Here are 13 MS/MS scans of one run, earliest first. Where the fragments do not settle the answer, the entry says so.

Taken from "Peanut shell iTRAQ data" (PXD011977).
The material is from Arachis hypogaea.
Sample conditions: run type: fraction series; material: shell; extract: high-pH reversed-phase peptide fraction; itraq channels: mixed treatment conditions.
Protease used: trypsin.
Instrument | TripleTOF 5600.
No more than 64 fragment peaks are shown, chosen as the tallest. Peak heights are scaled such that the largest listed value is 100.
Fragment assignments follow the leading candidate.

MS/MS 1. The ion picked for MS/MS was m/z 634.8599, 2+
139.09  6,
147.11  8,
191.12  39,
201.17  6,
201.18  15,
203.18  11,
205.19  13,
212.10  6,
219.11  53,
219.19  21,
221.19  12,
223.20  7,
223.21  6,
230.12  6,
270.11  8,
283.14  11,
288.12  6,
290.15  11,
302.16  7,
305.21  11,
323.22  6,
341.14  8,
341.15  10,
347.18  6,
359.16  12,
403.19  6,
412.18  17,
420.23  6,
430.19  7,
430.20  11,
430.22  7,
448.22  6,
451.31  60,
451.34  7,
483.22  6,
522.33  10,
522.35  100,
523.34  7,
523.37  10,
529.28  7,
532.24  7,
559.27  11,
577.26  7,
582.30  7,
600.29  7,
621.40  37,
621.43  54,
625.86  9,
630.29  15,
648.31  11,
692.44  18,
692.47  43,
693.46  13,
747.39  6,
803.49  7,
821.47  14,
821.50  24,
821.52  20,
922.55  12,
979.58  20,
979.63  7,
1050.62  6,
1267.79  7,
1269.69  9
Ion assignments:
451.31 y(1)
522.35 y(2)
621.43 y(3)
692.47 y(4)
821.50 y(5)
922.55 y(6)
979.58 y(7)
1050.62 y(8)
219.11 b(2)
290.15 b(3)
347.18 b(4)
448.22 b(5)
577.26 b(6)
648.31 b(7)
803.49 y(5)-H2O
430.20 b(5)-H2O
630.29 b(7)-H2O
191.12 a(2)
625.86 prec-H2O 2+
230.12 internal AGT
359.16 internal AGTE
305.21 whole tag
Assignment: FAAGTEAVAK[+304.2054] 99%
Measured neutral mass: 1267.705 Da

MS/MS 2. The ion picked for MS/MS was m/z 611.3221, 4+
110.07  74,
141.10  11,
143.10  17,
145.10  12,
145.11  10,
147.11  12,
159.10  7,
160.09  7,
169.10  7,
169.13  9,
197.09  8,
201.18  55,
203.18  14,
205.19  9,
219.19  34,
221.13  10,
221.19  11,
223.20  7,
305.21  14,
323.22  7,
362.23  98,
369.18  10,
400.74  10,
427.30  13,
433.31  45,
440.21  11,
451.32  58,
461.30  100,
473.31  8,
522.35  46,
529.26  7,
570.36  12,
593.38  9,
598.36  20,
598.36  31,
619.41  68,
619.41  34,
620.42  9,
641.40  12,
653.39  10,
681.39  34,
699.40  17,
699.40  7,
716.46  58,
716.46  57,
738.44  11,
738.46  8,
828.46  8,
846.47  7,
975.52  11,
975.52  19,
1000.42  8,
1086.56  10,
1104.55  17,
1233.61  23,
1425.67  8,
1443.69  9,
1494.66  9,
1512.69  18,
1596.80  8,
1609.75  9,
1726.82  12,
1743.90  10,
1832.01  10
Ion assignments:
451.32 y(1)
522.35 y(2)
619.41 y(3)
716.46 y(4)
1596.80 y(12)
1743.90 y(13)
362.23 b(1)
461.30 b(2)
598.36 b(3)
699.40 b(4)
846.47 b(5)
975.52 b(6)
1104.55 b(7)
1443.69 b(10)
1726.82 b(13)
681.39 b(4)-H2O
828.46 b(5)-H2O
1086.56 b(7)-H2O
1425.67 b(10)-H2O
1512.69 b(11)-H2O
1609.75 b(12)-H2O
433.31 a(2)
570.36 a(3)
141.10 internal PA-CO
169.10 internal PA
110.07 H immonium
305.21 whole tag
Assignment: [+304.2054]-GVHTFEEESTSPVPPAK[+304.2054] + a sodium ion in place of a proton (+21.982 Da) (site open) 90%
Measured neutral mass: 2441.259 Da

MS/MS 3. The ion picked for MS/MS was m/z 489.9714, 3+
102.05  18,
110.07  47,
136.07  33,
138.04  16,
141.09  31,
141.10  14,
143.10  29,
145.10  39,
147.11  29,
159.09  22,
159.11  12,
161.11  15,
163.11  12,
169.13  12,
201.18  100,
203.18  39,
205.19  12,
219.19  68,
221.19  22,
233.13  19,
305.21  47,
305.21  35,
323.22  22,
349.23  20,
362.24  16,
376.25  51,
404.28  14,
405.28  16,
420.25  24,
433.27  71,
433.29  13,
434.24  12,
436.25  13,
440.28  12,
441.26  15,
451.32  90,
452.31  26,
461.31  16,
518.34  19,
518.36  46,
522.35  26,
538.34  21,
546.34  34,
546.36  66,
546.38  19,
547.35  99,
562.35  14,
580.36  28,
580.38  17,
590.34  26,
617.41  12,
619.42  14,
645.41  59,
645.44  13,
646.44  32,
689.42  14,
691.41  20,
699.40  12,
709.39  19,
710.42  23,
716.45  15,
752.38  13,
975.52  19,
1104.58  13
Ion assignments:
451.32 y(1)
580.36 y(2)
546.34 y(7) 2+
376.25 b(1)
433.27 b(2)
546.36 b(3)
645.41 b(4)
562.35 y(2)-H2O
405.28 a(2)
518.36 a(3)
102.05 E immonium
305.21 whole tag
Assignment: [+304.2054]-AGIVIEEK[+304.2054] with an M+1 precursor 99%
Measured neutral mass: 1466.892 Da (M+1 peak)

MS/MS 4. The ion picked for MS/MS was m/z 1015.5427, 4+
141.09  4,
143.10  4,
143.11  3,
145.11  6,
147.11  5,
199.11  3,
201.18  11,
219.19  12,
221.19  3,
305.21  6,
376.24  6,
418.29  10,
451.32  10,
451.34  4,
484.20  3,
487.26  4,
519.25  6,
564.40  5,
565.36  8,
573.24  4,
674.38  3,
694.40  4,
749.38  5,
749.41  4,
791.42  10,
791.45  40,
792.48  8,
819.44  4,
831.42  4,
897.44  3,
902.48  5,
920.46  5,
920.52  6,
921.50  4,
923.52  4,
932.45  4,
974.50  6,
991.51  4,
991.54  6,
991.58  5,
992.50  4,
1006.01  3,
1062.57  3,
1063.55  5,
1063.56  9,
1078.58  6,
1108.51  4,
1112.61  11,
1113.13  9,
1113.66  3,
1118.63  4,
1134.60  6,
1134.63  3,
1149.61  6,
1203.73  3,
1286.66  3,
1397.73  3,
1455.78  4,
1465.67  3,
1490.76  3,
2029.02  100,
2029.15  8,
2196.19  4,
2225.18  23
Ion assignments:
451.32 y(1)
565.36 y(2)
694.40 y(3)
791.45 y(4)
991.54 y(6)
1078.58 y(7)
1149.61 y(8)
418.29 b(1)
749.41 b(4)
921.50 b(6)
1063.56 b(8)
1134.60 b(9)
2225.18 b(16)
1113.13 b(16) 2+
1455.78 b(23) 2+
902.48 y(5)-H2O
487.26 y(6)-H2O 2+
974.50 b(7)-H2O
Assignment: [+304.2054]-LSEN[+0.9840]ATAAASTEVEIK[+304.2054]PSETSAIASAEPENK[+304.2054] 85% or anything else 15%
Measured neutral mass: 4058.142 Da

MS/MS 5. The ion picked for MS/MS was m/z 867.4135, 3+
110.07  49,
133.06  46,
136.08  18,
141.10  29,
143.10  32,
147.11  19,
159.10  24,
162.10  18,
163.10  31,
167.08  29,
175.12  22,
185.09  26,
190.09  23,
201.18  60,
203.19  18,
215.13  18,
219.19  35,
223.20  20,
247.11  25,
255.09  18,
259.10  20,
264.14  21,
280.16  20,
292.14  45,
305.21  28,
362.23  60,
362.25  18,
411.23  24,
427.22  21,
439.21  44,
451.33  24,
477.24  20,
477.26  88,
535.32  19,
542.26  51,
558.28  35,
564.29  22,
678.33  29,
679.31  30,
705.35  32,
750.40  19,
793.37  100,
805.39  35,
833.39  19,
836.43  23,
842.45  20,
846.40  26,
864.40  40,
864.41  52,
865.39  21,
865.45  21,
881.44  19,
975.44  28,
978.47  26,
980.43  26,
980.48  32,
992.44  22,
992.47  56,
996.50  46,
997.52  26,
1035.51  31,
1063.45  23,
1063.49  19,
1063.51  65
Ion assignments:
133.06 y(1)
190.09 y(2)
247.11 y(3)
558.28 y(6)
705.35 y(7)
996.50 y(10)
362.23 b(1)
477.26 b(2)
564.29 b(3)
678.33 b(4)
793.37 b(5)
864.40 b(6)
992.47 b(7)
1063.49 b(8)
881.44 y(9)-H2O
978.47 y(10)-H2O
846.40 b(6)-H2O
975.44 b(7)-NH3
427.22 internal PSIE
439.21 internal PGHF
110.07 H immonium
305.21 whole tag
Assignment: [+304.2054]-GN[+0.9840]SNN[+0.9840]AQAPSIEDPGHFPTLGGN 60% or [+304.2054]-GN[+0.9840]SN[+0.9840]NAQAPSIEDPGHFPTLGGN 35%
Measured neutral mass: 2599.219 Da

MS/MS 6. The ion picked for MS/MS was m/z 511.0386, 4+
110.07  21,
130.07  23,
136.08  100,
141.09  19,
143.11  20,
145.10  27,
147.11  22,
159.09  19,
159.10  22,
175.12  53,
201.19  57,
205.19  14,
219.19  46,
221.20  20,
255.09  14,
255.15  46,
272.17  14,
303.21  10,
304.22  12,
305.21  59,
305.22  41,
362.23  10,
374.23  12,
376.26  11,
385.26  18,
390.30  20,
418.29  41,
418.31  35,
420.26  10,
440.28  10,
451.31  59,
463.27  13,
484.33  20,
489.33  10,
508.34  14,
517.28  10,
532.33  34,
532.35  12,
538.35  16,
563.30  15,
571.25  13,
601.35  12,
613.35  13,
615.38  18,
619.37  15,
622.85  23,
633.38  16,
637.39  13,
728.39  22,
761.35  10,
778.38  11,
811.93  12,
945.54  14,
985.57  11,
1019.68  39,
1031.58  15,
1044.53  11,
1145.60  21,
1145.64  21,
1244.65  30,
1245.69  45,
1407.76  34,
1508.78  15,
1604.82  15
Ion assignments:
175.12 y(1)
272.17 y(2)
484.33 y(4)
728.39 y(6)
1031.58 y(8)
1145.60 y(9)
622.85 y(10) 2+
1407.76 y(11)
1508.78 y(12)
811.93 y(13) 2+
418.29 b(1)
532.33 b(2)
633.38 b(3)
255.15 y(2)-NH3
1604.82 y(13)-H2O
615.38 b(3)-H2O
390.30 a(1)
136.08 Y immonium
Assignment: [+304.2054]-INTYVNFRDEVLPR with an M+1 precursor 99%
Measured neutral mass: 2040.125 Da (M+1 peak)

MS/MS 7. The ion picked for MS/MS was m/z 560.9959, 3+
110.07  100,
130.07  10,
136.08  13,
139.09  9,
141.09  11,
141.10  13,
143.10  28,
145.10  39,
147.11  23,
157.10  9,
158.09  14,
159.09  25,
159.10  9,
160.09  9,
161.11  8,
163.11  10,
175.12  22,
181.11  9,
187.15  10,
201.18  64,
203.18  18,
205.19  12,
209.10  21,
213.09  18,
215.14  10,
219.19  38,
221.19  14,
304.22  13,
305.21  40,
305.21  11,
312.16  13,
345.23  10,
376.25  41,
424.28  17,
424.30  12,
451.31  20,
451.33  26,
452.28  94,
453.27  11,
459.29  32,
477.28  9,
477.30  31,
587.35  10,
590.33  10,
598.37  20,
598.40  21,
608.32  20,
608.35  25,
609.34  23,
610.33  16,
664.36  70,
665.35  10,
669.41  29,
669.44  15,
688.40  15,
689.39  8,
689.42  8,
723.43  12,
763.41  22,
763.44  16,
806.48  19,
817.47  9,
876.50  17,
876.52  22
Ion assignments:
175.12 y(1)
345.23 y(3)
587.35 y(5)
688.40 y(6)
376.25 b(1)
477.30 b(2)
608.35 b(3)
158.09 y(1)-NH3
459.29 b(2)-H2O
590.33 b(3)-H2O
305.21 whole tag
Assignment: [+304.2054]-ATMLAAQTIELGR with an M+2 precursor 98%
Measured neutral mass: 1679.966 Da (M+2 peak)

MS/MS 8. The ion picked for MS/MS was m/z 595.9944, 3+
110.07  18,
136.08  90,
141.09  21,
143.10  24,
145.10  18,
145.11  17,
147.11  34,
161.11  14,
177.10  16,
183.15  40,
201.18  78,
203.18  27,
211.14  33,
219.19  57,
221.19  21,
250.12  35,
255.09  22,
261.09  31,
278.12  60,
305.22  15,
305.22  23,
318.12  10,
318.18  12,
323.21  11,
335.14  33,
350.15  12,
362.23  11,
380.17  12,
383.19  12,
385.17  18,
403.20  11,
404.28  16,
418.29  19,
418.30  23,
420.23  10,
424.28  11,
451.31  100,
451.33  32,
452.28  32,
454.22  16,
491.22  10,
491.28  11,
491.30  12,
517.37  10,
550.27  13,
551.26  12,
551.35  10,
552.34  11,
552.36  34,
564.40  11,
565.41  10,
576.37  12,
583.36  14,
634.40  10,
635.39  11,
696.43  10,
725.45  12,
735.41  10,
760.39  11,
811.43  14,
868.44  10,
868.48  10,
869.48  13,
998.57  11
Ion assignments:
451.31 y(1)
552.36 y(2)
696.43 y(4)
868.48 y(6)
491.28 y(7) 2+
278.12 b(2)
335.14 b(3)
261.09 b(2)-NH3
250.12 a(2)
136.08 Y immonium
305.22 whole tag
Assignment: NYGFLPLIGDGSTK[+304.2054] 99%
Measured neutral mass: 1784.961 Da

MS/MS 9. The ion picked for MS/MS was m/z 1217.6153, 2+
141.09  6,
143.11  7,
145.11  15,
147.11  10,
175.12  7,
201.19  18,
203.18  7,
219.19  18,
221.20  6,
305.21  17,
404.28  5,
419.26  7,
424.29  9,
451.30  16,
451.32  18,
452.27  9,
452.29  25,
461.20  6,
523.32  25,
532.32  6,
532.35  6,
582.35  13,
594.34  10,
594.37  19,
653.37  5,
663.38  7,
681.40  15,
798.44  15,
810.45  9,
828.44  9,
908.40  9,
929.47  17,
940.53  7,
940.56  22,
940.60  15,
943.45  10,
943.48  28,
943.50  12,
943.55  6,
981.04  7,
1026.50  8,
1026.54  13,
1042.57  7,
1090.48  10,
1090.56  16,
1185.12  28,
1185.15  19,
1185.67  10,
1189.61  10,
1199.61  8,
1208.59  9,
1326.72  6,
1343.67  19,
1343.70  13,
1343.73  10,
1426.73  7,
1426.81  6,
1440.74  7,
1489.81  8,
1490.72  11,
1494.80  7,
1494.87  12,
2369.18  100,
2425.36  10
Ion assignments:
451.32 y(1)
582.35 y(2)
798.44 y(4)
929.47 y(5)
1042.57 y(6)
1189.61 y(7)
1343.70 y(9)
1490.72 y(10)
452.29 b(1)
523.32 b(2)
594.37 b(3)
681.40 b(4)
828.44 b(5)
943.48 b(6)
1426.73 y(10)-CH4SO
663.38 b(4)-H2O
810.45 b(5)-H2O
1440.74 b(11)-CH4SO
424.29 a(1)
1208.59 prec-NH3 2+
Assignment: [+304.2054]-FAASFDM[+15.9949]PGFLMSEMK[+304.2054] with an M+1 precursor 99%
Measured neutral mass: 2433.216 Da (M+1 peak)

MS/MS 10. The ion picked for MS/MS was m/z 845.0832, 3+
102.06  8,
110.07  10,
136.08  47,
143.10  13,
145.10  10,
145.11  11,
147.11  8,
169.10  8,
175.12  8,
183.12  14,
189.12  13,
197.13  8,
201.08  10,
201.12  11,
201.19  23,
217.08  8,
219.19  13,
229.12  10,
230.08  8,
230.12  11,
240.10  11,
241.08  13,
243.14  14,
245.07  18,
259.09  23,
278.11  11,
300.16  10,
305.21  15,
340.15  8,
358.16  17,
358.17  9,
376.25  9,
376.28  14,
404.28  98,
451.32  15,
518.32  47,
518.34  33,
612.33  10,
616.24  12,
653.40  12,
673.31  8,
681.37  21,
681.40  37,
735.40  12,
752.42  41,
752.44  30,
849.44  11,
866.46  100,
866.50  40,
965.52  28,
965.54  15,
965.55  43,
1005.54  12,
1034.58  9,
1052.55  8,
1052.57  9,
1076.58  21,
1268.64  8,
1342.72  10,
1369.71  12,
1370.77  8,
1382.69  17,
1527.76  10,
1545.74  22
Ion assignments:
189.12 y(2)
404.28 b(1)
518.32 b(2)
681.40 b(3)
752.42 b(4)
866.46 b(5)
965.54 b(6)
1052.57 b(7)
1268.64 b(9)
1382.69 b(10)
1545.74 b(11)
300.16 y(3)-H2O
735.40 b(4)-NH3
849.44 b(5)-NH3
1527.76 b(11)-H2O
653.40 a(3)
217.08 internal TN[+0.9840]
230.08 internal N[+0.9840]N
241.08 internal EE-H2O
259.09 internal EE
278.11 internal NY
340.15 internal LDE-H2O
358.16 internal LDE
102.06 E immonium
136.08 Y immonium
Assignment: [+304.2054]-VNYANVSTN[+0.9840]NYALDEIEEVA 90% or [+304.2054]-VNYANVSTNN[+0.9840]YALDEIEEVA 5%
Measured neutral mass: 2532.228 Da

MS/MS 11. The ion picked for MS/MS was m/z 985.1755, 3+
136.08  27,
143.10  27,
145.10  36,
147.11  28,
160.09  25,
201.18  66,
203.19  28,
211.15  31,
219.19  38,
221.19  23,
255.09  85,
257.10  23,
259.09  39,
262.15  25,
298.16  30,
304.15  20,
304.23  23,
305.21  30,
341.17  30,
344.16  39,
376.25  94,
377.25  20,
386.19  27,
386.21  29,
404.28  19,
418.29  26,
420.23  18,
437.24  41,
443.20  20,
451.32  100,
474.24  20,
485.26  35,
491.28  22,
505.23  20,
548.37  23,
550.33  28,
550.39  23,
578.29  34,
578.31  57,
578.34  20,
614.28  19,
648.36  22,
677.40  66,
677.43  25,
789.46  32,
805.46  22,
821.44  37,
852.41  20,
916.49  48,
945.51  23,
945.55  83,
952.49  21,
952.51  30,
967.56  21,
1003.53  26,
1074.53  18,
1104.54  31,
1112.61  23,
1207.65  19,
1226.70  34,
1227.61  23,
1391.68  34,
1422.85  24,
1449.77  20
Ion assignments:
262.15 y(2)
648.36 y(6)
945.55 y(9)
376.25 b(1)
578.31 b(3)
916.49 b(6)
1003.53 b(7)
1391.68 b(10)
1074.53 y(19)-NH3 2+
Assignment: [+304.2054]-ASDPLQSMQEINQNFPSIVSSLSR with an M+1 precursor 60% or [+304.2054]-ASDPLQSMQEINQN[+0.9840]FPSIVSSLSR 15% or anything else 25%
Measured neutral mass: 2952.505 Da (M+1 peak)

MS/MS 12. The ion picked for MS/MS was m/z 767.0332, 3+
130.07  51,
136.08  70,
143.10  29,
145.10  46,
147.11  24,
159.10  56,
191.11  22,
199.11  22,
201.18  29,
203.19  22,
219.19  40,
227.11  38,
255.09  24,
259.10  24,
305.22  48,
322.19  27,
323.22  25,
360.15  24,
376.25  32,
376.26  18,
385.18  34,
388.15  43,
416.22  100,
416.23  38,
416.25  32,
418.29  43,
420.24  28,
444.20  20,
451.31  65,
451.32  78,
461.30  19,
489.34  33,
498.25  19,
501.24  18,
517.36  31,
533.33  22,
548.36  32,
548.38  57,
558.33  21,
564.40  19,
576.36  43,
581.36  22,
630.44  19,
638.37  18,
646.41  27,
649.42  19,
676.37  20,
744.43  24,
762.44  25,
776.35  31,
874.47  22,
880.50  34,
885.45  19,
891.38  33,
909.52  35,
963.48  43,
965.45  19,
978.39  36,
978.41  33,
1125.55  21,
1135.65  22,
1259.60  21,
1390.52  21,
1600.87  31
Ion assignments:
416.22 y(4)
776.35 y(7)
978.39 y(9)
376.25 b(1)
489.34 b(2)
576.36 b(3)
762.44 b(4)
909.52 b(5)
744.43 b(4)-H2O
548.38 a(3)
Assignment: [+304.2054]-ALSWFPEWSN[+0.9840]NMDPSGR 85% or [+304.2054]-ALSWFPEWSNN[+0.9840]MDPSGR 10%
Measured neutral mass: 2298.078 Da

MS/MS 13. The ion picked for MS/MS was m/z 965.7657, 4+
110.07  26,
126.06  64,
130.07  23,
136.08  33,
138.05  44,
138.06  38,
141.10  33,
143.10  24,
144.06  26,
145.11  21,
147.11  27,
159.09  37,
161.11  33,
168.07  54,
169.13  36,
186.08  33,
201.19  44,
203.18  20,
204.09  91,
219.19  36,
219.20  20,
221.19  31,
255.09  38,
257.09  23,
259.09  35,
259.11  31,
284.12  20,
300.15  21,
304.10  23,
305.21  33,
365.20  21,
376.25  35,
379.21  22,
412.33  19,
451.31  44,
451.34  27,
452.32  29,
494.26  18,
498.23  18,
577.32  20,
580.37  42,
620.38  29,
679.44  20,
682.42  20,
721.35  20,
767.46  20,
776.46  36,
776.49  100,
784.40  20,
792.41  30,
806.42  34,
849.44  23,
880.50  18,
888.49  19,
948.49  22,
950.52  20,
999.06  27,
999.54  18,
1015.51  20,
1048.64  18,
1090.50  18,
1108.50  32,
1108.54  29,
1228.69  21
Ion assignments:
451.31 y(1)
580.37 y(2)
679.44 y(3)
776.49 y(4)
376.25 b(1)
792.41 b(5)
849.44 b(6)
1108.50 b(9)
1090.50 b(9)-H2O
379.21 internal IQH
110.07 H immonium
159.09 W immonium
Assignment: [+304.2054]-AESEAGDSGPIVTEVDIQHIVSSWTGIPVEK[+304.2054] with an M+1 precursor 85% or anything else 15%
Measured neutral mass: 3859.034 Da (M+1 peak)